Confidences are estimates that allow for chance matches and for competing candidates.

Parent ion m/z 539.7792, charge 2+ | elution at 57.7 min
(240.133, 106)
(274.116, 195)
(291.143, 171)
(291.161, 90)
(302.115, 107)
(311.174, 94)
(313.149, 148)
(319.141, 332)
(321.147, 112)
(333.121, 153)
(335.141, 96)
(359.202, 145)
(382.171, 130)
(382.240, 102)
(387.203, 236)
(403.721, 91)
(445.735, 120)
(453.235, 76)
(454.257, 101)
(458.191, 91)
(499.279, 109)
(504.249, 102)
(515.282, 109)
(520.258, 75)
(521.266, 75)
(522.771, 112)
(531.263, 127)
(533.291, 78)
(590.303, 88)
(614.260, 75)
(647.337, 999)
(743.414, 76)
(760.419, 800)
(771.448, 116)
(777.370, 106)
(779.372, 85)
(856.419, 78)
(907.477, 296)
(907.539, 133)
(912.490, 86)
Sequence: GNFLNELSGK (very strong, 99%)
Molecular formula: C47H75N13O16; Calculated mass: 1077.5455 Da; Mass error: -1.5 ppm; Intensity explained: 50%; Bond coverage: 5 of 9; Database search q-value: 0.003; Protein match: TonB-linked outer membrane protein, SusC/RagA family (SAMN05444388_103393, A0A1M5LAZ5); Cleavage: one end was not made by the enzyme
What each peak is:
(240.133, 106) (unknown)
(274.116, 195) (unknown)
(291.143, 171) (a3)
(291.161, 90) (y3)
(302.115, 107) (b3-NH3)
(311.174, 94) (unknown)
(313.149, 148) (unknown)
(319.141, 332) (b3)
(321.147, 112) (unknown)
(333.121, 153) (unknown)
(335.141, 96) (unknown)
(359.202, 145) (unknown)
(382.171, 130) (unknown)
(382.240, 102) (unknown)
(387.203, 236) (unknown)
(403.721, 91) (unknown)
(445.735, 120) (y8-NH3 2+)
(453.235, 76) (unknown)
(454.257, 101) (unknown)
(458.191, 91) (unknown)
(499.279, 109) (unknown)
(504.249, 102) (unknown)
(515.282, 109) (y5-H2O)
(520.258, 75) (unknown)
(521.266, 75) (unknown)
(522.771, 112) (unknown)
(531.263, 127) (prec-NH3 2+)
(533.291, 78) (y5)
(590.303, 88) (unknown)
(614.260, 75) (unknown)
(647.337, 999) (y6)
(743.414, 76) (unknown)
(760.419, 800) (y7)
(771.448, 116) (unknown)
(777.370, 106) (unknown)
(779.372, 85) (unknown)
(856.419, 78) (unknown)
(907.477, 296) (y8)
(907.539, 133) (unknown)
(912.490, 86) (unknown)

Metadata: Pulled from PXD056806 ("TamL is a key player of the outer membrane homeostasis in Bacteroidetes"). Taxon: Flavobacterium johnsoniae. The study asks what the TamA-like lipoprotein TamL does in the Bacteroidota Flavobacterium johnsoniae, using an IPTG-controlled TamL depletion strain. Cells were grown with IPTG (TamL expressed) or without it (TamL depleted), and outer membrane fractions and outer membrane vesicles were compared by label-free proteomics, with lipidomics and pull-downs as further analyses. Sample conditions: medium: CYE medium. Proteins were digested with trypsin. Spectra from timsTOF Pro.